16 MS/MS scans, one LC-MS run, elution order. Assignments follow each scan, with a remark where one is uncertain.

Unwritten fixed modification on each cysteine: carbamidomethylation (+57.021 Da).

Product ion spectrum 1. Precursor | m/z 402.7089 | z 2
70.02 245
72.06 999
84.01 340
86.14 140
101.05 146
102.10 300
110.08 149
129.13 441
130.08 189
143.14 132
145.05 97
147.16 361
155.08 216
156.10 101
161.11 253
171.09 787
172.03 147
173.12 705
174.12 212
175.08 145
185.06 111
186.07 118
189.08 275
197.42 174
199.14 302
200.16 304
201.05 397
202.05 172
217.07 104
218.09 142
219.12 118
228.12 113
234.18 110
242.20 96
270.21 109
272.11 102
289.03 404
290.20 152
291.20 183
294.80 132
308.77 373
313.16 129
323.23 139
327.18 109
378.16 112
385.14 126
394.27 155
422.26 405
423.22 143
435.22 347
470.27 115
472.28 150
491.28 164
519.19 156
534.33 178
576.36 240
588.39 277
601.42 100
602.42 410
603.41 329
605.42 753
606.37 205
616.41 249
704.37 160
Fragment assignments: 147.16 y1+, 218.09 y2+, 289.03 y3+, 201.05 b2+, 129.13 y1-H2O+, 200.16 y2-H2O+, 272.11 y3-NH3+, 173.12 a2+, 385.14 b4-H2O+ or y4-NH3+, 86.14 imm(L/I)
Possible identities:
- AEDSIAAK: good, 90%
Elemental formula: C33H57N9O14 | Monoisotopic mass: 803.4025 Da | Cleavages seen: 4 of 7 | Source protein: DNA topoisomerase I, mitochondrial (TOP1MT, Q969P6)

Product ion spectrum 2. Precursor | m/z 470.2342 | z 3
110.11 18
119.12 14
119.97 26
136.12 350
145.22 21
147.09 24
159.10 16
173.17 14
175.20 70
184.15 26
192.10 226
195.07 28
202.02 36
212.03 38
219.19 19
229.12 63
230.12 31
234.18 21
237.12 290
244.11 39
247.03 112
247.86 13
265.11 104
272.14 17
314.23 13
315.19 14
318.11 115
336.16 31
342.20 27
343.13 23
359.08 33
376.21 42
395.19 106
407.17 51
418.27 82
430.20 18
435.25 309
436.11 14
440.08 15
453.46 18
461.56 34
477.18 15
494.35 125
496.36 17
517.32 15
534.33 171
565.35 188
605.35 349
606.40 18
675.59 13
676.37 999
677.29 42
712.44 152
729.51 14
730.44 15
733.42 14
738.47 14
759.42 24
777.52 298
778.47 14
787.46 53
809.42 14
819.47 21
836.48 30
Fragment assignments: 175.20 y1+, 418.27 y3+, 318.11 b3+, 265.11 b6++, 676.37 b7+, 119.97 imm(F), 677.29 b7+ isotope
Possible identities:
- LGFPGGFVDTQDR: tentative, 40%
- none of these: tentative, 60%

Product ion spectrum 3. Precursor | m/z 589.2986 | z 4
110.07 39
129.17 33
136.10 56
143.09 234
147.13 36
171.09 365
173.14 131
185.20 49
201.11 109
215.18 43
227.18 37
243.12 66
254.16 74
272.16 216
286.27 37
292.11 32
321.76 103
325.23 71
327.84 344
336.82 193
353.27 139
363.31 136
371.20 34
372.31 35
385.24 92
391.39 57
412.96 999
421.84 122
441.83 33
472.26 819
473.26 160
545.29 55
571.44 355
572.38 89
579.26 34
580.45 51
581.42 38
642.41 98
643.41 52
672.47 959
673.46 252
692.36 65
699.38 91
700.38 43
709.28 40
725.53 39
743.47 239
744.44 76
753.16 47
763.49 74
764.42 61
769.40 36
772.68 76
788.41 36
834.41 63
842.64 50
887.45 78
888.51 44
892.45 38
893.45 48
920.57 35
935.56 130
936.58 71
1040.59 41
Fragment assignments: 272.16 y2+, 385.24 y3+, 472.26 y4+, 743.47 y7+, 372.31 y7++, 421.84 y8++, 920.57 y19++, 215.18 b2+, 371.20 b3+, 254.16 y2-H2O+, 353.27 b3-H2O+, 893.45 b10-H2O+, 473.26 y4+ isotope, 744.44 y7+ isotope
Possible identities:
- TLRSGGGPQGQEEASGVSPSSLPR: good, 90%
Elemental formula: C96H160N32O37 | Monoisotopic mass: 2353.1622 Da | Cleavages seen: 8 of 23 | Source protein: Retinitis pigmentosa 1-like 1 protein (RP1L1, Q8IWN7)

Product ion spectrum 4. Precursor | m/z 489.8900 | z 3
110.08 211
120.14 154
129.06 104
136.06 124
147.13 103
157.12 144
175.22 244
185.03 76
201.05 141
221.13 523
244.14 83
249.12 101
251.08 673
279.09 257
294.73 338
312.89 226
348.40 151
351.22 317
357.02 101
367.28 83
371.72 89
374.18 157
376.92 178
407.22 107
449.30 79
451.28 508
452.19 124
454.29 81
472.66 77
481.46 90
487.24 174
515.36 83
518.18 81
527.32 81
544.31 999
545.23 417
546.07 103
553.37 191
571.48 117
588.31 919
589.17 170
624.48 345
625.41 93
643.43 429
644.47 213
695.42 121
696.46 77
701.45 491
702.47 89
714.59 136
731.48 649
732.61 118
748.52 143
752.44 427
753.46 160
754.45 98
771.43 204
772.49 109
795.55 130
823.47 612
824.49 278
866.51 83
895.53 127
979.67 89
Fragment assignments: 147.13 y1+, 643.43 b5+, 544.31 b9++, 244.14 a2+, 129.06 a1+ or y1-H2O+, 120.14 imm(F), 644.47 b5+ isotope
Possible identities:
- RDCNPEVSESFK: good, 85%
- none of these: speculative, 15%
Elemental formula: C60H94N18O23S | Monoisotopic mass: 1466.6460 Da | Cleavages seen: 3 of 11 | Source protein: Protein ITPRID1 (ITPRID1, Q6ZRS4)

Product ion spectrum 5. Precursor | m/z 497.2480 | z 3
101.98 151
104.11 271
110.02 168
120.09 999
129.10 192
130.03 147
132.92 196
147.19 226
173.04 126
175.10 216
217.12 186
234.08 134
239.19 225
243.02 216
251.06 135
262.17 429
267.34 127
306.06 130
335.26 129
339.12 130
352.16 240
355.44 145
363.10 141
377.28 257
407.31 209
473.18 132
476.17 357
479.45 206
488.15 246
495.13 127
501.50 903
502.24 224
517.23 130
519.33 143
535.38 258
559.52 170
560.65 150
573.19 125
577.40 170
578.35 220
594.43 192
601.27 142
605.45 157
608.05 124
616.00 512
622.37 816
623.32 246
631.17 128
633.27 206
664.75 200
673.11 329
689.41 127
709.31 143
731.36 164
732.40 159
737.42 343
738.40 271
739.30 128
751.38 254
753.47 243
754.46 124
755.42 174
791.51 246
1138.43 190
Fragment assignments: 147.19 y1+, 407.31 y3+, 535.38 y4+, 622.37 y5+, 753.47 y6+, 377.28 y6++, 352.16 b3+, 577.40 b6+, 737.42 b7+, 616.00 b11++, 129.10 y1-H2O+, 104.11 imm(M), 110.02 imm(H), 120.09 imm(F), 623.32 y5+ isotope, 754.46 y6+ isotope
Possible identities:
- ITHPAGCMSQFIK: firm, 99%
Elemental formula: C65H104N18O18S2 | Monoisotopic mass: 1488.7217 Da | Cleavages seen: 8 of 12 | Source protein: DENN domain-containing protein 11 (DENND11, A4D1U4)

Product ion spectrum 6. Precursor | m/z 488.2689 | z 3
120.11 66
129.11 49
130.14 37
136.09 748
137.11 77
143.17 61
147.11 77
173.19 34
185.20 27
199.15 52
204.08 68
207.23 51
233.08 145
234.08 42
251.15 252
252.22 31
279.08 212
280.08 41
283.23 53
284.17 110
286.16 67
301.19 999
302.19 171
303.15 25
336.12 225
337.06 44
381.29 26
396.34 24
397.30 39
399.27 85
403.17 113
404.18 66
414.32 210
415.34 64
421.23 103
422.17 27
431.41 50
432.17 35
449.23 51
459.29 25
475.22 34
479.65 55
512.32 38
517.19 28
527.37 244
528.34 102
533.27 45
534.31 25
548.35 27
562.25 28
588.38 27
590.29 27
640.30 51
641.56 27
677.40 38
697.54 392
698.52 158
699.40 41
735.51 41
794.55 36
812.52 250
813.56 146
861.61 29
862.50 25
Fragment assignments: 414.32 b4+, 143.17 a2+, 415.34 b4+ isotope
Possible identities:
- GLSRTSMKPRSSR: good, 85%
- none of these: speculative, 15%
Elemental formula: C58H107N23O19S | Monoisotopic mass: 1461.7834 Da | Cleavages seen: 1 of 12 | Source protein: Sodium channel protein type 5 subunit alpha (SCN5A, Q14524)

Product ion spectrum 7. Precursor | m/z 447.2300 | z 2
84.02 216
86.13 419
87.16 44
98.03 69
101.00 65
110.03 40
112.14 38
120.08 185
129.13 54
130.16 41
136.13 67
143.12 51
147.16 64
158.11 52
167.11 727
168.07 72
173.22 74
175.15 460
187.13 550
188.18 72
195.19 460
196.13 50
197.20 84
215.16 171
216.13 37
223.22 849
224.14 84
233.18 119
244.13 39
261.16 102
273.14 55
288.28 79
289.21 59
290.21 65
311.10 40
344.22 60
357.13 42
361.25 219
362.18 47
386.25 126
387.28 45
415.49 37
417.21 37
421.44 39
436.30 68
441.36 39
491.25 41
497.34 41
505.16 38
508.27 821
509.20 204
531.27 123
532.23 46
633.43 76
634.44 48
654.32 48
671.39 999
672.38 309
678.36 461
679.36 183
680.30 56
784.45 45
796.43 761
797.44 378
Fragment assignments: 175.15 y1+, 290.21 y2+, 508.27 y4+, 678.36 y6+, 386.25 b4+, 158.11 y1-NH3+, 491.25 y4-NH3+, 86.13 imm(L/I), 387.28 b4+ isotope, 509.20 y4+ isotope, 679.36 y6+ isotope
Possible identities:
- SKGLSMDR: firm, 98%
Elemental formula: C35H64N12O13S | Monoisotopic mass: 892.4437 Da | Cleavages seen: 4 of 7 | Source protein: G-protein coupled receptor-associated sorting protein 2 (GPRASP2, Q96D09)

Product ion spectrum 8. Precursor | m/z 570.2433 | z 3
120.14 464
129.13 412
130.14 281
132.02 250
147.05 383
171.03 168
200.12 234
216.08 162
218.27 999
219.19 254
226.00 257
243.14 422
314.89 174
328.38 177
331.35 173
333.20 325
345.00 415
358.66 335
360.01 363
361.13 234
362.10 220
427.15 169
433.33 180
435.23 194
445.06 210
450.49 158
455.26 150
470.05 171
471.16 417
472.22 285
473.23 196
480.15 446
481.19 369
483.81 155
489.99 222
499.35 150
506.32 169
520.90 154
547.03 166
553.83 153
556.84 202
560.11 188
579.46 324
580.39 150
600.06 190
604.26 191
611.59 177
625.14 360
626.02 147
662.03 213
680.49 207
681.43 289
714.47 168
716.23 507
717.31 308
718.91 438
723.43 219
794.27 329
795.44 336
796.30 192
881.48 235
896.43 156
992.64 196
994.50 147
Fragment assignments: 147.05 y1+, 218.27 y2+, 360.01 b3+, 489.99 b9++, 625.14 b12++, 129.13 y1-H2O+, 200.12 y2-H2O+, 471.16 b4-H2O+
Possible identities:
- EETESSEGEEAAAGGGAK: tentative, 60%
- none of these: tentative, 40%

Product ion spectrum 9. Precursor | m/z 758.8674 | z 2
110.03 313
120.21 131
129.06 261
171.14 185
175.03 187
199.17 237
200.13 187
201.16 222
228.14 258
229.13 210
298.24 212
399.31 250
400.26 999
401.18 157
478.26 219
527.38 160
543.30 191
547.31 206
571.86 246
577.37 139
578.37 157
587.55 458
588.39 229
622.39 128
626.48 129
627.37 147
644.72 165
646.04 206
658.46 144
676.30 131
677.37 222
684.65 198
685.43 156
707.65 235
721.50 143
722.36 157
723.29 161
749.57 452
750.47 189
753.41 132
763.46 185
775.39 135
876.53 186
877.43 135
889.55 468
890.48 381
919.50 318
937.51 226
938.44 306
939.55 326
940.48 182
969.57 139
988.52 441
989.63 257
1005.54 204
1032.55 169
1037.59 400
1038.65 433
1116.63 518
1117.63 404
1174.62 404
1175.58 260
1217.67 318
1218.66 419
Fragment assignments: 175.03 y1+, 400.26 y3+, 763.46 y6+, 876.53 y7+, 1005.54 y8+, 571.86 y9++, 753.41 b6+, 1116.63 b9+, 622.39 b5-H2O+, 749.57 p-H2O++, 110.03 imm(H), 401.18 y3+ isotope, 877.43 y7+ isotope, 1117.63 b9+ isotope
Possible identities:
- FPEHELTFDPQR isolated at M+1: good, 90%
- [+42.0106]-MARPQPCGPPHAR: speculative, 10%
The fragments do not clearly separate these candidates.
Elemental formula: C69H98N18O21 | Monoisotopic mass: 1514.7154 Da | Cleavages seen: 6 of 11

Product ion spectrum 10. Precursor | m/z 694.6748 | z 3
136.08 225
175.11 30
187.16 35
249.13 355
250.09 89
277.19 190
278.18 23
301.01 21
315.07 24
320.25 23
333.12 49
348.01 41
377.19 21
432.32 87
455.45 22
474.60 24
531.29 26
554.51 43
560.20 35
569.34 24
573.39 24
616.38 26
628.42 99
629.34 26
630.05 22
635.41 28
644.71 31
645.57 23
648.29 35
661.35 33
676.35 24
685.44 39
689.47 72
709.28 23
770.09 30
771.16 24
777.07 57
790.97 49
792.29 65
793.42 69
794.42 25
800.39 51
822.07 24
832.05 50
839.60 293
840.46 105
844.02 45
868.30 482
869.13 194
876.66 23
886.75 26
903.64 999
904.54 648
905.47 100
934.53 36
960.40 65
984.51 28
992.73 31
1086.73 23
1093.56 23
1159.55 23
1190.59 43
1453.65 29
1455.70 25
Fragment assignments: 175.11 y1+, 333.12 y3+, 616.38 y6+, 709.28 y12++, 790.97 y13++, 839.60 y14++, 868.30 y15++, 903.64 y16++, 277.19 b2+, 832.05 b14++, 249.13 a2+, 320.25 a3+, 136.08 imm(Y)
Possible identities:
- YIAGPYECEIRNPVSASR: firm, 99%
Elemental formula: C90H140N26O29S | Monoisotopic mass: 2081.0000 Da | Cleavages seen: 9 of 17

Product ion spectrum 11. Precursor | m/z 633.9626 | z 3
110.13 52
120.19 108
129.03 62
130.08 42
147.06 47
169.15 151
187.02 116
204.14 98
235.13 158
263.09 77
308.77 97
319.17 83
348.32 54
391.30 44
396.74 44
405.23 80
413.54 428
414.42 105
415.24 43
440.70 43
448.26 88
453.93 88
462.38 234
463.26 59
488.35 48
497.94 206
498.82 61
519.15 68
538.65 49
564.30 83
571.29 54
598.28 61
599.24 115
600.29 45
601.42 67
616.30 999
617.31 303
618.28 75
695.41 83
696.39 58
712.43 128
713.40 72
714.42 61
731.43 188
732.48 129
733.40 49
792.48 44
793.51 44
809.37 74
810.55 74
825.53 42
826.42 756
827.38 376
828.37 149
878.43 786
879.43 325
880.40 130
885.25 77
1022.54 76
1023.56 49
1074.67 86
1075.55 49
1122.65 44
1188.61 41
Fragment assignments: 147.06 y1+, 204.14 y2+, 319.17 y3+, 448.26 y4+, 519.15 y5+, 616.30 y6+, 308.77 y6++, 731.43 y7+, 878.43 y8+, 1074.67 y10+, 1188.61 y11+, 885.25 y16++, 263.09 b2+, 391.30 b3+, 599.24 b5+, 712.43 b6+, 826.42 b7+, 413.54 b7++, 462.38 b8++, 1022.54 b9+, 598.28 y6-H2O+, 810.55 y15-H2O++, 695.41 b6-NH3+, 809.37 b7-NH3+, 235.13 a2+, 571.29 a5+, 110.13 imm(H), 120.19 imm(F), 600.29 b5+ isotope, 617.31 y6+ isotope, 827.38 b7+ isotope, 879.43 y8+ isotope, 1023.56 b9+ isotope, 1075.55 y10+ isotope
Possible identities:
- MMQAHINPVFDPAEDGK: firm, 99%
Elemental formula: C82H126N22O26S2 | Monoisotopic mass: 1898.8655 Da | Cleavages seen: 15 of 16 | Source protein: Solute carrier family 12 member 3 (SLC12A3, P55017)

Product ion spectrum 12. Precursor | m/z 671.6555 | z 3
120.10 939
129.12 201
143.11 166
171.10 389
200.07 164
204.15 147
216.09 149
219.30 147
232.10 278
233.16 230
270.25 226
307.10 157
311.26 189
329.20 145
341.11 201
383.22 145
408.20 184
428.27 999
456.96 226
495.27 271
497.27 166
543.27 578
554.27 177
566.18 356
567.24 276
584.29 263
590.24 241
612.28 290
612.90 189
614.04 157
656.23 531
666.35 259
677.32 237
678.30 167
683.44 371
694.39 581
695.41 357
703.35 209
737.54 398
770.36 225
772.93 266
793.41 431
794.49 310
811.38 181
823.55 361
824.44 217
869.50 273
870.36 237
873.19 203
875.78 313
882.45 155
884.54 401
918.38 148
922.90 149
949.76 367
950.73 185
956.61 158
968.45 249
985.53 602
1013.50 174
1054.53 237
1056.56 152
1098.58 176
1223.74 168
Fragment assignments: 307.10 y2+, 408.20 y3+, 495.27 y4+, 566.18 y5+, 694.39 y6+, 793.41 y7+, 1054.53 y9+, 200.07 b2+, 584.29 b6+, 683.44 b7+, 129.12 y1-H2O+, 677.32 y6-NH3+, 770.36 y13-H2O++, 311.26 b3-NH3+, 428.27 a5+, 120.10 imm(F)
Possible identities:
- QAQAGQVFENFVQASTCK: firm, 99%
Elemental formula: C86H133N25O29S | Monoisotopic mass: 2011.9422 Da | Cleavages seen: 10 of 17 | Source protein: [F-actin]-monooxygenase MICAL2 (MICAL2, O94851)

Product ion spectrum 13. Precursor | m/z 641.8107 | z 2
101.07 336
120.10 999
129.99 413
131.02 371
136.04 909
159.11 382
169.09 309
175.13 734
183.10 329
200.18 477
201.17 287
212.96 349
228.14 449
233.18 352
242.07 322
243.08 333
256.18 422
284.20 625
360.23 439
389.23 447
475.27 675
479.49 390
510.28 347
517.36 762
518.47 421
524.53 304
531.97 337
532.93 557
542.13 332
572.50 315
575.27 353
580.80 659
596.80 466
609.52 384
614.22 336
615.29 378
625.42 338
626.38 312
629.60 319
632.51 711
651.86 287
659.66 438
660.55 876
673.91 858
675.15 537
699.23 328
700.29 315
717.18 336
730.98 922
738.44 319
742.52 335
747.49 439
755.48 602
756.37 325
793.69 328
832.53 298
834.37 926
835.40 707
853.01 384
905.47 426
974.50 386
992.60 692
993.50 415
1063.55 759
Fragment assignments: 475.27 y5+, 660.55 y7+, 747.49 y8+, 532.93 y11++, 120.10 a1+
Possible identities:
- M[+15.9949]AEMGSKGVTAGK: speculative, 35%
- MAEM[+15.9949]GSKGVTAGK: speculative, 30%
- none of these: speculative, 35%
The fragments leave the site open.

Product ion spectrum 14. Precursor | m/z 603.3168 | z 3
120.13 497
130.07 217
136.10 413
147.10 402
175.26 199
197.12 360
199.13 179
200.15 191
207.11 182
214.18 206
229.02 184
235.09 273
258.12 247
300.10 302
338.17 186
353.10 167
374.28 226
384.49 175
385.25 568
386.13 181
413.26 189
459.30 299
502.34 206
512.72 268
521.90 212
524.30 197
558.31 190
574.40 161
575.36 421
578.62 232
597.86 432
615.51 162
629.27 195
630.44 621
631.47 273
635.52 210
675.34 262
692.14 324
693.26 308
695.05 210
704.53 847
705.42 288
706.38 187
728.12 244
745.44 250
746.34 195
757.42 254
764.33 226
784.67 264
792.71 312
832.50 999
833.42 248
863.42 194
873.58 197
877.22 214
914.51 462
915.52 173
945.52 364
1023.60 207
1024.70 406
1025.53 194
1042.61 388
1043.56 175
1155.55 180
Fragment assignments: 147.10 y1+, 374.28 y3+, 745.44 y6+, 832.50 y7+, 945.52 y8+, 558.31 y10++, 235.09 b2+, 863.42 b8+, 130.07 y1-NH3+, 258.12 y2-NH3+, 459.30 b4-H2O+, 675.34 b6-H2O+, 207.11 a2+, 764.33 a7+, 136.10 imm(Y), 833.42 y7+ isotope
Possible identities:
- AYLESEVAISEELVQK: good, 90%
Elemental formula: C80H130N18O29 | Monoisotopic mass: 1806.9251 Da | Cleavages seen: 7 of 15

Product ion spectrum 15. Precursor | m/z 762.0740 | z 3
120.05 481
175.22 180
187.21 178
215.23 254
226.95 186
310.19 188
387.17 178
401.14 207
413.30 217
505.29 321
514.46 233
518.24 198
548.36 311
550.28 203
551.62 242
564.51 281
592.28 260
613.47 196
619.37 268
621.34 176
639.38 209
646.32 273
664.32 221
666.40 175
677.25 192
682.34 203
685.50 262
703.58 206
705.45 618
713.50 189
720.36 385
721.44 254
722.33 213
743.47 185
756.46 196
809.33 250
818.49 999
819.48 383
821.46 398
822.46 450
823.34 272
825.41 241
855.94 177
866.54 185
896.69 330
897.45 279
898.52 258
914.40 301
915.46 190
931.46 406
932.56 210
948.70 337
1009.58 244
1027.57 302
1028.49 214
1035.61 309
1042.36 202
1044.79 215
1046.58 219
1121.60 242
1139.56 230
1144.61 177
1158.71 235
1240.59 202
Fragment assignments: 505.29 y5+, 705.45 y7+, 818.49 y8+, 931.46 y9+, 1044.79 y10+, 1158.71 y11+, 914.40 b9+, 1027.57 b10+, 1240.59 b12+, 1009.58 b10-H2O+, 756.46 p-H2O+++, 819.48 y8+ isotope, 915.46 b9+ isotope, 932.56 y9+ isotope, 1028.49 b10+ isotope
Possible identities:
- LGDQGNLSELVNLILTVADGDK: good, 90%
Elemental formula: C98H166N26O36 | Monoisotopic mass: 2283.1958 Da | Cleavages seen: 8 of 21 | Source protein: Divergent protein kinase domain 1A (DIPK1A, Q5T7M9)

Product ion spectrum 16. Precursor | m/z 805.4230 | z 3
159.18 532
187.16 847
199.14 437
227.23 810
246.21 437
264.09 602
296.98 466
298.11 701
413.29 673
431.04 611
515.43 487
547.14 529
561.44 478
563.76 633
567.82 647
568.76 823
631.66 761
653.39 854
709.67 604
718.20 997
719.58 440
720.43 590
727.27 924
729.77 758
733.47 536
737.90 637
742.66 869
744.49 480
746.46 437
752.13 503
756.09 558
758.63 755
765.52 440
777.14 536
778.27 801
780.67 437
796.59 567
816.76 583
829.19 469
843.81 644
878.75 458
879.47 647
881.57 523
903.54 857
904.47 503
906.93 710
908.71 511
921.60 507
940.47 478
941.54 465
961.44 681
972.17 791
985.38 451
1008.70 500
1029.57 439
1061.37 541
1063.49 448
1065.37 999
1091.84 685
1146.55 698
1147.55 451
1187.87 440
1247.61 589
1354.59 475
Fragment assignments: 879.47 y15++, 1065.37 y18++, 908.71 b15++, 187.16 b3++ or y3++, 159.18 imm(W)
Possible identities:
- ERSERVALCNWAELTPELLK: tentative, 55%
- IITILEEEVQVSVCGLYTYGK: speculative, 10%
- none of these: speculative, 35%
The fragments do not clearly separate these candidates.

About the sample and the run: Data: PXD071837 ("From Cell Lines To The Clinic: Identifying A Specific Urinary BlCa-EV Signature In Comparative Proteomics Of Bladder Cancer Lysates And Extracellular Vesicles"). The specimen is from Homo sapiens. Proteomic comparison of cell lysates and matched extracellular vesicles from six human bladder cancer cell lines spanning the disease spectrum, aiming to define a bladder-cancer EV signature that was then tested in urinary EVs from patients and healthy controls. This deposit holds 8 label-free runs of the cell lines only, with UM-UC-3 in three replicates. Proteolysis: trypsin. Data were collected with HCD fragmentation on Orbitrap Eclipse. Fragment masses are of low resolution, good to about 0.5 m/z.